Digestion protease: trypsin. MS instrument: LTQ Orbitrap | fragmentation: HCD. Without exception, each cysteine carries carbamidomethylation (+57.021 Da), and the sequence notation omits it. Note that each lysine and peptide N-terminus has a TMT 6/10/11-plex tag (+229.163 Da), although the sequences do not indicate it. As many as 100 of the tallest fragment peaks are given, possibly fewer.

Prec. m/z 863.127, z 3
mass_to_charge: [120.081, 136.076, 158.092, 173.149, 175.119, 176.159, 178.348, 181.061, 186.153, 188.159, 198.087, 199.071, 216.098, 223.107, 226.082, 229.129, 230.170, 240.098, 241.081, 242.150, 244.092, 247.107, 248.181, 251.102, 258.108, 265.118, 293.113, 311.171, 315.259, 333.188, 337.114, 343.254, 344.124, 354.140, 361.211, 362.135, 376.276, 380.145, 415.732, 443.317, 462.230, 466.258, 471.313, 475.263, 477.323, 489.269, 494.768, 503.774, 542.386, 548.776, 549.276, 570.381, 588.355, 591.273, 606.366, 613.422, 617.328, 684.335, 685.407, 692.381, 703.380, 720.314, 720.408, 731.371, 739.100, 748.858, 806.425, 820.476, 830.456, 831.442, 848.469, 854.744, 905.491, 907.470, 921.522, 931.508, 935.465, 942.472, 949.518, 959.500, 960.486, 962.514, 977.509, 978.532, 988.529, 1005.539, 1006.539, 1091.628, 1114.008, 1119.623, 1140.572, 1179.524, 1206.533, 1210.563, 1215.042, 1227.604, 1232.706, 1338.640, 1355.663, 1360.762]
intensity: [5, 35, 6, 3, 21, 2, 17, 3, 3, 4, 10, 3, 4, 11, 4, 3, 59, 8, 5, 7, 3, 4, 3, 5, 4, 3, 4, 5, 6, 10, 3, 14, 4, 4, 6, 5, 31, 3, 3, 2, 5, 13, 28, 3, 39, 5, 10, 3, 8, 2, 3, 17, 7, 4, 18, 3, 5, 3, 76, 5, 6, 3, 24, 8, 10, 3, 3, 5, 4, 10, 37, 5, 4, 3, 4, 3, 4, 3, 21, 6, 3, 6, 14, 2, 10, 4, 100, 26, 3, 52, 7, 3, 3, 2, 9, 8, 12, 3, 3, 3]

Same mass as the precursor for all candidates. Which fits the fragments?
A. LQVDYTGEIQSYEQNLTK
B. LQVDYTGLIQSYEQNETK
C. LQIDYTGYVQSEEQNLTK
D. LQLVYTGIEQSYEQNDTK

Candidate B, LQVDYTGLIQSYEQNETK.

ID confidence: high, 99%
Matched peaks: 1006.539 = b7 | 685.407 = b4 | 230.170 = whole tag | 1119.623 = b8 | 477.323 = y2 | 848.469 = b5 | 136.076 = imm(Y) | 376.276 = y1 | 471.313 = b2 | 1091.628 = a8 | 720.408 = y4 | 949.518 = b6 | 606.366 = y3 | 570.381 = b3 | 343.254 = b1 | 977.509 = y6 | 1232.706 = b9 | 223.107 = SY-CO internal | 831.442 = b5-NH3 | 988.529 = b7-H2O | 198.087 = QS-H2O internal | 1227.604 = y8 | 240.098 = EQ-H2O internal | 542.386 = a3 | 588.355 = y3-H2O | 1140.572 = y7 | 242.150 = IQ internal | 315.259 = a1 | 703.380 = y4-NH3 | 959.500 = y6-H2O | 251.102 = SY internal | 820.476 = a5 | 362.135 = DYT-H2O internal | 226.082 = NE-H2O internal | 216.098 = QS internal | 830.456 = b5-H2O | 247.107 = YT-H2O internal | 293.113 = YE internal | 921.522 = a6 | 258.108 = EQ internal | 265.118 = YT internal | 1355.663 = y9 | 931.508 = b6-H2O | 960.486 = y6-NH3 | 1338.640 = y9-NH3 | 1360.762 = b10 | 415.732 = y5-H2O^2 | 244.092 = NE internal | 380.145 = DYT internal | 443.317 = a2